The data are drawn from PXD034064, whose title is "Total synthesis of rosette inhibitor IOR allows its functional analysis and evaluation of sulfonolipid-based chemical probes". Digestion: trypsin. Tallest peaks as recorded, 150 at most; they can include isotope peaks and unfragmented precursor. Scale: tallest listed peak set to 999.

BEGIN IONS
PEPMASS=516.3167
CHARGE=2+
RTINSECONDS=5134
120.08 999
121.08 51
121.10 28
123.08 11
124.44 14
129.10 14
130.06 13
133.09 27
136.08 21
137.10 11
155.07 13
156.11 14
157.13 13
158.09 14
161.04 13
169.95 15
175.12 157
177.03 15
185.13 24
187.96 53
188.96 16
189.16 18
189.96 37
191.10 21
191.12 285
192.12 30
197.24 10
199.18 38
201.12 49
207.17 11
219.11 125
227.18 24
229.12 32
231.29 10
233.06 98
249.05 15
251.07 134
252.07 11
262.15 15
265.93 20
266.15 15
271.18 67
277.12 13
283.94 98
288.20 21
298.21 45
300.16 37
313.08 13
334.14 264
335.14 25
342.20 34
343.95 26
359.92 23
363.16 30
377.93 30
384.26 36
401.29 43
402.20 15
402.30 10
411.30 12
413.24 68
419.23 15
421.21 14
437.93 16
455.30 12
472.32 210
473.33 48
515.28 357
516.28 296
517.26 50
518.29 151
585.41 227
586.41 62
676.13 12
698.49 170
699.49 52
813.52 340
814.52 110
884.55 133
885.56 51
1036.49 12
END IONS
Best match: FADLLALIR
Estimated probability: 99%
Other candidates: nothing close
Chemical formula: C49H82N12O12
Explained intensity: 66%
Bond coverage: 8 of 8
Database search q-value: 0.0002
Neutral mass: 1030.619 Da
Ion assignments: y1+ (175.12), y2+ (288.20), y3+ (401.29), y4+ (472.32), y5+ (585.41), y6+ (698.49), y7+ (813.52), y8+ (884.55), b2+ (219.11), b3+ (334.14), y1-NH3+ (158.09), y2-NH3+ (271.18), y3-NH3+ (384.26), y4-NH3+ (455.30), a2+ (191.12), int(LA-CO) (157.13), int(LA) (185.13), int(LL-CO) (199.18), int(DL-CO) (201.12), int(LL) (227.18), int(DL) (229.12), int(LLA) (298.21), int(ADL) (300.16), int(DLL) (342.20), int(ADLL) (413.24), Imm-F (120.08), Imm-F M+1 (121.08), a2+ M+1 (192.12), b3+ M+1 (335.14), y4+ M+1 (473.33), y5+ M+1 (586.41), y7+ M+1 (814.52), y8+ M+1 (885.56)